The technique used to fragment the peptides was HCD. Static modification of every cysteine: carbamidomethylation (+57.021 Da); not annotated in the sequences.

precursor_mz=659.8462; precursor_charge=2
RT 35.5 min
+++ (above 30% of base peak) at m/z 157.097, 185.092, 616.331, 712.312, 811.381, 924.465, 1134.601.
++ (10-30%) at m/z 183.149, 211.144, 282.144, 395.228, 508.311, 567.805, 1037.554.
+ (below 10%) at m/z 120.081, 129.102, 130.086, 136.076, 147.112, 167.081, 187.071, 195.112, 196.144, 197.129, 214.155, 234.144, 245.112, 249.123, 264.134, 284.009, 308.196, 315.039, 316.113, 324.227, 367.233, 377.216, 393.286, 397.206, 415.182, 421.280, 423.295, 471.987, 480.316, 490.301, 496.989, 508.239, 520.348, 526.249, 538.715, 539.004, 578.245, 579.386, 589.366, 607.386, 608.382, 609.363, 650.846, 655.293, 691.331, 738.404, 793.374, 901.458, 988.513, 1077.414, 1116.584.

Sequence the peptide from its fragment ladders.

The precursor's neutral mass is 1317.678 Da, given m/z 659.8462 and charge 2+.

y series | from C-terminus | start H2O + H+ (19.018):
y1 147.112: +128.094 = K
y2 234.144: +87.032 = S
y3 397.206: +163.062 = Y
y4 526.249: +129.043 = E
y5 655.293: +129.044 = E
y6 712.312: +57.019 = G
y7 811.381: +99.069 = V
y8 924.465: +113.084 = L/I
y9 1037.554: +113.089 = L/I
y10 1134.601: +97.047 = P
Step from the last y ion to MH+: 184.08 = maybe P + S; order not shown

In the b series, reading runs from the N-terminus and begins at a proton (1.007):
b2 185.092: +184.085 = maybe P + S; order not shown
b3 282.144: +97.052 = P
b4 395.228: +113.084 = L/I
b5 508.311: +113.083 = L/I

Putting the steps together: [gap 184.085]PLLVGEEYSK. This is not a full sequence. Any L could be I.

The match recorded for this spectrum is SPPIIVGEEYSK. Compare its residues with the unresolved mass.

184.085 Da is SP, whose residues add up to 184.085.
Calculated mass 1317.682 Da; observed 1317.678 Da.

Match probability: 99%
Fragment matches: y1 at 147.112 | y2 at 234.144 | y3 at 397.206 | y4 at 526.249 | y5 at 655.293 | y6 at 712.312 | y7 at 811.381 | y8 at 924.465 | y9 at 1037.554 | y10 at 1134.601 | y10^2 at 567.805 | y11^2 at 616.331 | b2 at 185.092 | b3 at 282.144 | b4 at 395.228 | b5 at 508.311 | y1-H2O at 129.102 | y1-NH3 at 130.086 | y4-H2O at 508.239 | y7-H2O at 793.374 | y10-H2O at 1116.584 | b2-H2O at 167.081 | b3-H2O at 264.134 | b4-H2O at 377.216 | b5-H2O at 490.301 | b6-H2O at 589.366 | a2 at 157.097 | a4 at 367.233 | a5 at 480.316 | parent-H2O^2 at 650.846 | int PI-CO at 183.149 | int GE at 187.071 | int PP at 195.112 | int PI at 211.144 | int PPI at 308.196 | int GEE at 316.113 | int PII at 324.227 | int VGEE at 415.182 | int PPII at 421.280 | int PIIV at 423.295 | int PPIIV at 520.348 | int PIIVGE at 609.363 | immonium Y at 136.076